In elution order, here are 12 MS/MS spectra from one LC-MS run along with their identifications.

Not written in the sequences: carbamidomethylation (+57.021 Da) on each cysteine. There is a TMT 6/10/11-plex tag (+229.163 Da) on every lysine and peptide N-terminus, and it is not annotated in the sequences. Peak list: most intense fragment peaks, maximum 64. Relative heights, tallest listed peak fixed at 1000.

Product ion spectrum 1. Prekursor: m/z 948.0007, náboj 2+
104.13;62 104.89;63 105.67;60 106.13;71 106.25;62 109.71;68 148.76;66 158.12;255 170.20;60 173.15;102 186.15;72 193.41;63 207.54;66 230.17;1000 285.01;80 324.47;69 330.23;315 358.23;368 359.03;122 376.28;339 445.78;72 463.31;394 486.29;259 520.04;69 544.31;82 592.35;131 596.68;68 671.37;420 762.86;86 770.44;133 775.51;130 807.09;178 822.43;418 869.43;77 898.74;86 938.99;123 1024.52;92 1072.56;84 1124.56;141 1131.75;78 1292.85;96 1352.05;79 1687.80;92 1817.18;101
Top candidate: QQGQVTSNTEESK as its M+1 isotope
Probability: 99%
Chemical formula: C72[13C]8H134N20[15N]2O30; From protein: Xin actin-binding repeat-containing protein 2 (Xirp2, Q4U4S6); Organism: Mus musculus; Measured neutral mass: 1893.987 Da (M+1 peak)
Interpreted peaks: 376.28 y1, 463.31 y2, 592.35 y3, 1124.56 y8, 358.23 b1, 486.29 b2, 671.37 b4, 770.44 b5, 1072.56 b8, 330.23 a1, 938.99 parent-NH3 2+, 230.17 tag ion

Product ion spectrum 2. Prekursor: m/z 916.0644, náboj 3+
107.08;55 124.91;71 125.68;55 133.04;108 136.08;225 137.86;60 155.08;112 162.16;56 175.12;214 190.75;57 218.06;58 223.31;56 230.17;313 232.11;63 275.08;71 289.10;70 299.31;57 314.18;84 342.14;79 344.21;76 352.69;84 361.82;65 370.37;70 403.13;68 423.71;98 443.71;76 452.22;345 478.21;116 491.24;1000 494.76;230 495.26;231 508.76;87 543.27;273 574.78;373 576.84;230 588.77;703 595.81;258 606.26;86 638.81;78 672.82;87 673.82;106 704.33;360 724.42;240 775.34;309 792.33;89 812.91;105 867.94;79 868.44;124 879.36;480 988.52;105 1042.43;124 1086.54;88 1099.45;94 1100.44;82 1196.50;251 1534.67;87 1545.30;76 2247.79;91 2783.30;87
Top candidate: GRCENGLCVCNPGYSGEDCGVR as its M+1 isotope
Probability: 99%
Chemical formula: C105[13C]4H174N35[15N]O39S4; Measured neutral mass: 2745.171 Da (M+1 peak)
Interpreted peaks: 175.12 y1, 491.24 y4, 606.26 y5, 792.33 y7, 879.36 y8, 1042.43 y9, 1099.45 y10, 1196.50 y11, 423.71 b5 2+, 452.22 b6 2+, 508.76 b7 2+, 588.77 b8 2+, 775.34 b11 2+, 314.18 y3-NH3, 443.71 b6-NH3 2+, 155.08 internal PG, 218.06 internal CG, 275.08 internal CN, 133.04 imm C(cam), 136.08 imm Y, 230.17 tag ion

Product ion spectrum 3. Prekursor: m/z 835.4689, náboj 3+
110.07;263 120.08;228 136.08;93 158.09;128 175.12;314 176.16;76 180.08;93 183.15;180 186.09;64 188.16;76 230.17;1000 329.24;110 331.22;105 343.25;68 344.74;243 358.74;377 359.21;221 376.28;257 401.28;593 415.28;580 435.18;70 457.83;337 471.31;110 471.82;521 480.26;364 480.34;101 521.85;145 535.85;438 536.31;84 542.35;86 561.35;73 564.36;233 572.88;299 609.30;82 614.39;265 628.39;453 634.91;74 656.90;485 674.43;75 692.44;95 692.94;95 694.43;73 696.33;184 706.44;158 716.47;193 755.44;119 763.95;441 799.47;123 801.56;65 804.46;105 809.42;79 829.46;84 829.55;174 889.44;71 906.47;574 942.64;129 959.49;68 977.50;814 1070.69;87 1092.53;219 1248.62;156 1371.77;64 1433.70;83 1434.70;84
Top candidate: EKIIQGQGVDAPLSETGFR as its M+1 isotope
Probability: 99%
Chemical formula: C105[13C]8H185N27[15N]2O34; From protein: Fructose-2,6-bisphosphatase TIGAR (Tigar, Q8BZA9); Organism: Mus musculus; Measured neutral mass: 2503.385 Da (M+1 peak)
Interpreted peaks: 175.12 y1, 480.26 y4, 609.30 y5, 696.33 y6, 809.42 y7, 906.47 y8, 977.50 y9, 1092.53 y10, 1248.62 y12, 1433.70 y14, 359.21 b1, 716.47 b2, 358.74 b2 2+, 829.55 b3, 415.28 b3 2+, 942.64 b4, 471.82 b4 2+, 1070.69 b5, 535.85 b5 2+, 564.36 b6 2+, 628.39 b7 2+, 656.90 b8 2+, 706.44 b9 2+, 763.95 b10 2+, 799.47 b11 2+, 158.09 y1-NH3, 889.44 y8-NH3, 959.49 y9-H2O, 755.44 b10-NH3 2+, 331.22 a1, 801.56 a3, 829.46 parent-NH3 3+, 186.09 internal QG, 435.18 internal ETGF, 120.08 imm F, 230.17 tag ion, 1434.70 y14 13C

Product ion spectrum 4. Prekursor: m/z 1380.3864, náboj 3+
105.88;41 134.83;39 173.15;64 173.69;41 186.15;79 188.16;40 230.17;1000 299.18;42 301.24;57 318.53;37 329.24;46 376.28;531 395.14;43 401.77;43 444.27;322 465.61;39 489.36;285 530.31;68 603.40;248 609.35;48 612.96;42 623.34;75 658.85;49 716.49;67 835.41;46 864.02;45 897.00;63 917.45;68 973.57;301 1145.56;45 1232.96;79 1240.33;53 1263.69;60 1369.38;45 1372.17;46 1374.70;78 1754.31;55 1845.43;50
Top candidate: VDKGDSGQYTCYAVNEVGKDSCTAQLNIK as its M+2 isotope
Probability: 85%
Chemical formula: C166[13C]16H294N42[15N]4O58S2; From protein: Titin (Ttn, A2ASS6); Organism: Mus musculus; Measured neutral mass: 4138.137 Da (M+2 peak)
Interpreted peaks: 376.28 y1, 489.36 y2, 603.40 y3, 716.49 y4, 1263.69 y9, 897.00 y12 2+, 329.24 b1, 444.27 b2, 973.57 b5, 623.34 b8 2+, 835.41 b11 2+, 301.24 a1, 530.31 internal DKG, 230.17 tag ion

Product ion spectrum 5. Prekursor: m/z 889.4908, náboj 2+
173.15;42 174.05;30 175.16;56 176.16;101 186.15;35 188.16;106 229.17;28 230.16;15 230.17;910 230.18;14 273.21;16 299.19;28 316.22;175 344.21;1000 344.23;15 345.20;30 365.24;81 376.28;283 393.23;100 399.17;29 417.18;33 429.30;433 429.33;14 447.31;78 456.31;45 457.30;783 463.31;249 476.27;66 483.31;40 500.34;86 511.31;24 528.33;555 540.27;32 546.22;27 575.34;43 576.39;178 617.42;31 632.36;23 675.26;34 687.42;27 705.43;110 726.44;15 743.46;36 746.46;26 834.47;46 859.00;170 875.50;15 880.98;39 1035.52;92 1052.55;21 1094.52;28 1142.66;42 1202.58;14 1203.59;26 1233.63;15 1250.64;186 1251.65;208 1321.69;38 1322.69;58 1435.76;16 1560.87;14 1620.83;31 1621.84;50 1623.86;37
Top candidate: NLAPTW[+31.9898]EELSK
Probability: 90%
Chemical formula: C74[13C]8H130N16[15N]2O25; From protein: Thioredoxin domain-containing protein 5 (Txndc5, Q91W90); Organism: Mus musculus; Measured neutral mass: 1776.967 Da
Interpreted peaks: 376.28 y1, 463.31 y2, 576.39 y3, 705.43 y4, 834.47 y5, 1052.55 y6, 1250.64 y8, 1321.69 y9, 344.21 b1, 457.30 b2, 528.33 b3, 726.44 b5, 1202.58 b8, 687.42 y4-H2O, 1035.52 y6-NH3, 511.31 b3-NH3, 316.22 a1, 429.30 a2, 500.34 a3, 880.98 parent-NH3 2+, 399.17 internal PTW[+31.9898]-H2O, 417.18 internal PTW[+31.9898], 546.22 internal PTW[+31.9898]E, 675.26 internal PTW[+31.9898]EE, 230.17 tag ion, 1251.65 y8 13C, 1322.69 y9 13C

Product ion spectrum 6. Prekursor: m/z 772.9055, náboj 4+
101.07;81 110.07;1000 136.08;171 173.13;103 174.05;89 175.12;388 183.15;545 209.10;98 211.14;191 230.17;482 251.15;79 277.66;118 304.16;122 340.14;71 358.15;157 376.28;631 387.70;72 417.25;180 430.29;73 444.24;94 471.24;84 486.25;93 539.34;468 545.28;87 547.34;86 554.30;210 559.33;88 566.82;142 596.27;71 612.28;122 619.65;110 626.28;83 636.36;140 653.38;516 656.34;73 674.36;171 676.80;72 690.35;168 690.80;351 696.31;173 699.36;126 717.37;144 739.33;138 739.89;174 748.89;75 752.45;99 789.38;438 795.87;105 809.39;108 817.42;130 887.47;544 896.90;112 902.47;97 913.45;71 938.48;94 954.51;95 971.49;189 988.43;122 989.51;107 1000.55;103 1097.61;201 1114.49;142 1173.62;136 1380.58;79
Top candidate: SLEDDLSLAHSVHATSLQSDVNYK as its M+1 isotope
Probability: 98%
Chemical formula: C128[13C]8H217N33[15N]2O46; From protein: Nebulin-related-anchoring protein (Nrap, Q80XB4); Organism: Mus musculus; Measured neutral mass: 3087.593 Da (M+1 peak)
Interpreted peaks: 376.28 y1, 539.34 y2, 653.38 y3, 752.45 y4, 954.51 y6, 430.29 b2, 559.33 b3, 674.36 b4, 789.38 b5, 902.47 b6, 1173.62 b9, 699.36 b11 2+, 748.89 b12 2+, 817.42 b13 2+, 545.28 b13 3+, 636.36 y3-NH3, 656.34 b4-H2O, 971.49 b7-H2O, 690.35 b11-H2O 2+, 739.89 b12-H2O 2+, 209.10 internal AH, 101.07 imm Q, 110.07 imm H, 136.08 imm Y, 230.17 tag ion

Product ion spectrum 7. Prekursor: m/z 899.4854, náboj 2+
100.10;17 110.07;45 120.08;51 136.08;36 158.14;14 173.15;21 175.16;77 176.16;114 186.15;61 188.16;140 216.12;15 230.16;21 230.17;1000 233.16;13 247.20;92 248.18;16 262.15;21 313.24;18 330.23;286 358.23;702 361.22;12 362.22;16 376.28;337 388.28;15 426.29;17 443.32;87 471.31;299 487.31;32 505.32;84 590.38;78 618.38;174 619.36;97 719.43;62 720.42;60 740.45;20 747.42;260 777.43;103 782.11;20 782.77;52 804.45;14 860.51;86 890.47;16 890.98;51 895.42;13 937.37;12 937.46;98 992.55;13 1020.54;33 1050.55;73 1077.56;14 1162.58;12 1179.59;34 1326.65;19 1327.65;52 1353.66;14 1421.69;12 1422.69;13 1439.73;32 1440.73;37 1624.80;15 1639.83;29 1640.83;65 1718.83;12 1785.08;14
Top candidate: QLFELCGTNEK as its M+1 isotope
Probability: 99%
Chemical formula: C73[13C]8H131N17[15N]2O24S; From protein: E3 ubiquitin-protein ligase RNF213 (Rnf213, E9Q555); Organism: Mus musculus; Measured neutral mass: 1796.956 Da (M+1 peak)
Interpreted peaks: 376.28 y1, 505.32 y2, 619.36 y3, 720.42 y4, 777.43 y5, 937.46 y6, 1050.55 y7, 1179.59 y8, 1326.65 y9, 1439.73 y10, 358.23 b1, 471.31 b2, 618.38 b3, 747.42 b4, 860.51 b5, 1020.54 b6, 1077.56 b7, 1421.69 b10, 487.31 y2-H2O, 1162.58 y8-NH3, 1422.69 y10-NH3, 330.23 a1, 443.32 a2, 590.38 a3, 719.43 a4, 992.55 a6, 890.47 parent-NH3 2+, 120.08 imm F, 230.17 tag ion, 890.98 parent-NH3 2+ 13C, 1327.65 y9 13C, 1440.73 y10 13C

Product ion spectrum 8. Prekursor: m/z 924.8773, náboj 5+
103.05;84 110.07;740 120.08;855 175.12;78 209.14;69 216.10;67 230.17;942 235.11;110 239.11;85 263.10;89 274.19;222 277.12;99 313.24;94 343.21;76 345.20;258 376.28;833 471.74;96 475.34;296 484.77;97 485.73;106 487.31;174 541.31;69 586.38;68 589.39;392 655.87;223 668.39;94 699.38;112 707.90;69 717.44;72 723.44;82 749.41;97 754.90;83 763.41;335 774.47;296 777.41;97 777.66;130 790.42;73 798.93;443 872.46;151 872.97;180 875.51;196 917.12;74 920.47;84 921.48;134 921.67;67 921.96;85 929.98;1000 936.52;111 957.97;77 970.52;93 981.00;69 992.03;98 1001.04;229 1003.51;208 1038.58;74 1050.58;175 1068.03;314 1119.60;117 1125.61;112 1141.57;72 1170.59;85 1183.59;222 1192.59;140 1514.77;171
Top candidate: DLARPGEITQSQAFDFEFTHVEKPYESYTGQNVK as its M+1 isotope
Probability: 99%
Chemical formula: C200[13C]12H319N48[15N]3O64; From protein: Vacuolar protein sorting-associated protein 26B (Vps26b, Q8C0E2); Organism: Mus musculus; Measured neutral mass: 4619.350 Da (M+1 peak)
Interpreted peaks: 376.28 y1, 475.34 y2, 589.39 y3, 717.44 y4, 774.47 y5, 875.51 y6, 1038.58 y7, 1125.61 y8, 1514.77 y11, 936.52 y12 2+, 1001.04 y13 2+, 1050.58 y14 2+, 345.20 b1, 343.21 b4 2+, 484.77 b7 2+, 541.31 b8 2+, 655.87 b10 2+, 699.38 b11 2+, 763.41 b12 2+, 798.93 b13 2+, 872.46 b14 2+, 929.98 b15 2+, 1003.51 b16 2+, 1068.03 b17 2+, 1141.57 b18 2+, 992.03 y13-H2O 2+, 668.39 b4-NH3, 754.90 b12-NH3 2+, 790.42 b13-NH3 2+, 1183.59 b19-NH3 2+, 216.10 internal QS, 235.11 internal FD-CO, 239.11 internal TH, 263.10 internal FD, 277.12 internal FE, 487.31 internal EK, 586.38 internal VEK, 723.44 internal HVEK, 110.07 imm H, 120.08 imm F, 230.17 tag ion, 872.97 b14 2+ 13C

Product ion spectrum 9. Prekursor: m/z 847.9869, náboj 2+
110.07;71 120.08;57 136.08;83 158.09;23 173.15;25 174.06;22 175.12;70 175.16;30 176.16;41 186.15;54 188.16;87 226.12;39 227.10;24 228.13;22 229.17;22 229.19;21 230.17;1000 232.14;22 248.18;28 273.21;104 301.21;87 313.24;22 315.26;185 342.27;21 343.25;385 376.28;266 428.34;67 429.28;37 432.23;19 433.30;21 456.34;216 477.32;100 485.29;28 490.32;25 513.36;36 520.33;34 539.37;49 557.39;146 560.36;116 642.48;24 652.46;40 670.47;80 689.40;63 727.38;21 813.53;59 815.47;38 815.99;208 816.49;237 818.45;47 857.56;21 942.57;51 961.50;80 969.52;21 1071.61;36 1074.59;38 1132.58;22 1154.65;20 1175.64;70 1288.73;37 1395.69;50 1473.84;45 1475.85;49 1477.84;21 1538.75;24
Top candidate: LITLE[+14.0157]EEM[+15.9949]TK
Probability: 85%
Chemical formula: C69[13C]8H133N13[15N]2O24S; From protein: Protein disulfide-isomerase (P4hb, P09103); Organism: Mus musculus; Measured neutral mass: 1693.959 Da
Interpreted peaks: 376.28 y1, 477.32 y2, 343.25 b1, 456.34 b2, 557.39 b3, 670.47 b4, 813.53 b5, 942.57 b6, 1071.61 b7, 560.36 y3-CH4SO, 689.40 y4-CH4SO, 818.45 y5-CH4SO, 961.50 y6-CH4SO, 1074.59 y7-CH4SO, 1175.64 y8-CH4SO, 539.37 b3-H2O, 652.46 b4-H2O, 1154.65 b8-CH4SO, 315.26 a1, 428.34 a2, 642.48 a4, 815.99 parent-CH4SO 2+, 230.17 tag ion, 816.49 parent-CH4SO 2+ 13C

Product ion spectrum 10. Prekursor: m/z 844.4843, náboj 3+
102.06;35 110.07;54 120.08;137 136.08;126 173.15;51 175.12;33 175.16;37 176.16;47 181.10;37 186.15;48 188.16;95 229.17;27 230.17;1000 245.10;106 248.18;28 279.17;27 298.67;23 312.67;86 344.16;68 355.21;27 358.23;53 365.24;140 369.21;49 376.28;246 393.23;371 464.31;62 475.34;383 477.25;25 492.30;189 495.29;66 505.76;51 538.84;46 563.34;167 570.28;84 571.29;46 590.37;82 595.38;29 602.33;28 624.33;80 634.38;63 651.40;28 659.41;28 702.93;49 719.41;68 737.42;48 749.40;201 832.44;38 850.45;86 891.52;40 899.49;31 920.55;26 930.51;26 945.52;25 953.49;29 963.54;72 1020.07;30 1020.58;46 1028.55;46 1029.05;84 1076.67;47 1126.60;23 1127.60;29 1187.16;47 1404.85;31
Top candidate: YVAADTLYSQIKEDVK as its M+1 isotope
Probability: 99%
Chemical formula: C107[13C]12H191N22[15N]3O34; From protein: Dystonin (Dst, Q91ZU6); Organism: Mus musculus; Measured neutral mass: 2530.431 Da (M+1 peak)
Interpreted peaks: 376.28 y1, 475.34 y2, 590.37 y3, 719.41 y4, 1076.67 y5, 538.84 y5 2+, 595.38 y6 2+, 659.41 y7 2+, 1404.85 y8, 702.93 y8 2+, 891.52 y11 2+, 1020.07 y14 2+, 393.23 b1, 492.30 b2, 563.34 b3, 634.38 b4, 749.40 b5, 850.45 b6, 963.54 b7, 1126.60 b8, 1028.55 b14 2+, 832.44 b6-H2O, 945.52 b7-H2O, 365.24 a1, 464.31 a2, 602.33 internal KED, 102.06 imm E, 136.08 imm Y, 230.17 tag ion, 1020.58 y14 2+ 13C, 1029.05 b14 2+ 13C, 1127.60 b8 13C

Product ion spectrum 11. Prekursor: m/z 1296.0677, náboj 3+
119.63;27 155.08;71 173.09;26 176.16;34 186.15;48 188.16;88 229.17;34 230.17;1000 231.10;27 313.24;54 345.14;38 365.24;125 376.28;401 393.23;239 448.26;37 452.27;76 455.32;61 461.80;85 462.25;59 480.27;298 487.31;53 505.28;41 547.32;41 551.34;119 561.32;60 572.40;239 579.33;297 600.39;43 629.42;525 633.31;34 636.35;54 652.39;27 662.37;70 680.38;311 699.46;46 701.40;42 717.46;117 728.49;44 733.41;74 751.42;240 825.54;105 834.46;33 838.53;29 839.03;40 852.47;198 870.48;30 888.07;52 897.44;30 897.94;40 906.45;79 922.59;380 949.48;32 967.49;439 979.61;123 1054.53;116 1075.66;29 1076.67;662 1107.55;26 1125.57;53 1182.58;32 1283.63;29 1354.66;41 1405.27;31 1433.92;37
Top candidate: YSVTATN[+0.9840]SAGTATENLSVIVLEKPGPPVGPVK as its M+1 isotope
Probability: 90%
Chemical formula: C166[13C]12H293N38[15N]3O54; From protein: Titin (Ttn, A2ASS6); Organism: Mus musculus; Measured neutral mass: 3885.181 Da (M+1 peak)
Interpreted peaks: 376.28 y1, 572.40 y3, 629.42 y4, 728.49 y5, 825.54 y6, 922.59 y7, 461.80 y7 2+, 979.61 y8, 1076.67 y9, 1433.92 y10, 717.46 y10 2+, 838.53 y12 2+, 888.07 y13 2+, 393.23 b1, 480.27 b2, 579.33 b3, 680.38 b4, 751.42 b5, 852.47 b6, 967.49 b7, 1054.53 b8, 1125.57 b9, 1182.58 b10, 1283.63 b11, 1354.66 b12, 1405.27 b23 2+, 462.25 b2-H2O, 561.32 b3-H2O, 662.37 b4-H2O, 733.41 b5-H2O, 834.46 b6-H2O, 949.48 b7-H2O, 1107.55 b9-H2O, 365.24 a1, 452.27 a2, 551.34 a3, 652.39 a4, 155.08 internal PG, 173.09 internal TA, 231.10 internal TE, 345.14 internal TEN, 448.26 internal PGPPV, 455.32 internal KP, 487.31 internal EK, 505.28 internal PGPPVG, 547.32 internal PPVGPV, 600.39 internal LEK, 699.46 internal VLEK, 230.17 tag ion, 839.03 y12 2+ 13C

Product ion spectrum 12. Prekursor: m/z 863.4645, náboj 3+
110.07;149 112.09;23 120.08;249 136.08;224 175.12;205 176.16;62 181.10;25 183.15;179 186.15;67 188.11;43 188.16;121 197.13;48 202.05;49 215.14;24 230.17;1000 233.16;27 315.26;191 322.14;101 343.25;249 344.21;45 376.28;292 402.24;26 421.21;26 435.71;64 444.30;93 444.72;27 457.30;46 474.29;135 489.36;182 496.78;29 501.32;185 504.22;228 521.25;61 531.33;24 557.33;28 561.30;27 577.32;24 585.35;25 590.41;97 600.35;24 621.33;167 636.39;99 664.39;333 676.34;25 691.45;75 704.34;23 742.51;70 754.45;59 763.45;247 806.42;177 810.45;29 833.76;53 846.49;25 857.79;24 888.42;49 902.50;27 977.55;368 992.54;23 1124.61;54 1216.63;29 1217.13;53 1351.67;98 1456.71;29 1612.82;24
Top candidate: ITGYVVDFLTEENKW[+31.9898]QR
Probability: 90%
Chemical formula: C112[13C]8H184N26[15N]2O35; From protein: Titin (Ttn, A2ASS6); Organism: Mus musculus; Measured neutral mass: 2587.372 Da
Interpreted peaks: 175.12 y1, 521.25 y3, 992.54 y5, 496.78 y5 2+, 561.30 y6 2+, 1351.67 y8, 676.34 y8 2+, 806.42 y10 2+, 343.25 b1, 444.30 b2, 501.32 b3, 664.39 b4, 763.45 b5, 977.55 b7, 1124.61 b8, 504.22 y3-NH3, 315.26 a1, 636.39 a4, 857.79 parent-NH3 3+, 197.13 internal LT-H2O, 215.14 internal LT, 322.14 internal TGY, 421.21 internal TGYV, 112.09 imm R-NH3, 120.08 imm F, 136.08 imm Y, 230.17 tag ion

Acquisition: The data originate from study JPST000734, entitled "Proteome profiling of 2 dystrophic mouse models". Material from Mus musculus was analysed. Conditions of this sample: strain: C57BL/6 background; material: tibialis anterior muscle; health: mixed: healthy and Duchenne muscular dystrophy models; multiplexed genotypes: wild type, mdx, mdx52 (3 mice each); fraction: IEF fraction 56. Digested with trypsin. Fragmentation was carried out by HCD, with Q Exactive as the instrument.